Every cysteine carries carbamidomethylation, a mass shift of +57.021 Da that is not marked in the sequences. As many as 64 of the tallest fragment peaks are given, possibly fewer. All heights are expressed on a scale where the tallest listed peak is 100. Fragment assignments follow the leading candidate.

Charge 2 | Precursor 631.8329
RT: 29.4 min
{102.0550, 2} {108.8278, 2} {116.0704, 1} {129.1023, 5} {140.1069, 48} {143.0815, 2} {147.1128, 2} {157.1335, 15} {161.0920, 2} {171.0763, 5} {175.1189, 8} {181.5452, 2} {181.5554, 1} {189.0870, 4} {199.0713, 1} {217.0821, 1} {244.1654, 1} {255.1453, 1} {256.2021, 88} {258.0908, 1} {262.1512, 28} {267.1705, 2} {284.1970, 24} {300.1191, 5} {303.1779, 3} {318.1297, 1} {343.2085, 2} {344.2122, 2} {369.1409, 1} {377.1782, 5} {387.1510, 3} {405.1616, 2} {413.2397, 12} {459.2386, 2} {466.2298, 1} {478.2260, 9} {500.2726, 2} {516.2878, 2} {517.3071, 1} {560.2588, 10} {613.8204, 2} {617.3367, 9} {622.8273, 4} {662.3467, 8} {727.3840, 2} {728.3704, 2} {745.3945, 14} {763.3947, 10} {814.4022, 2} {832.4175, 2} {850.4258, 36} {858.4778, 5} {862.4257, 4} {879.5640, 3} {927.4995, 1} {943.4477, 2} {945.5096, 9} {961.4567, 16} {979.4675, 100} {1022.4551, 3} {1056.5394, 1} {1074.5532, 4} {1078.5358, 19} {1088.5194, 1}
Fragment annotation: 175.1189 -> y1 +R; 262.1512 -> y2 +S; 377.1782 -> y3 +D; 478.2260 -> y4 +T; 662.3467 -> y5 +K(+56.03); 763.3947 -> y6 +T; 850.4258 -> y7 +S; 979.4675 -> y8 +E; 1078.5358 -> y9 +V; 284.1970 -> b2 +K(+56.03)V; 413.2397 -> b3 +E; 500.2726 -> b4 +S; 832.4175 -> y7-18; 961.4567 -> y8-18; 267.1705 -> b2-17; 157.1335 -> a1; 256.2021 -> a2; 622.8273 -> p-18^2; 161.0920 -> ST-28 internal; 171.0763 -> ST-18 internal; 189.0870 -> ST internal; 199.0713 -> ES-18 internal; 217.0821 -> ES internal; 300.1191 -> EST-18 internal; 318.1297 -> EST internal; 102.0550 -> Imm-E
Assignment: K(+56.03)VESTK(+56.03)TDSR
ID confidence: 0.90
Molecular formula: C52H91N15O21; Matched intensity: 72%; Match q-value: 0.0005; Protein match: Peptidyl-prolyl cis-trans isomerase B (PPIB, P23284); Taxon: Homo sapiens

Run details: The study's record names Escherichia coli and Homo sapiens. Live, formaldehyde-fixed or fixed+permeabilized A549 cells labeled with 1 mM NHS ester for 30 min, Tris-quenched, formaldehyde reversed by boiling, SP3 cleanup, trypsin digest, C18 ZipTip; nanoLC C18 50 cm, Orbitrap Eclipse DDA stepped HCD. The sample: strain: A549; material: cells; treatment: 4% formaldehyde fixation; dose: 1 mM labeling reagent; time: 30 min labeling; medium: Ham's F-12K with 10% FBS. Proteins were subjected to digestion with trypsin. The fragmentation method was HCD, and the measurements were made on Orbitrap Eclipse.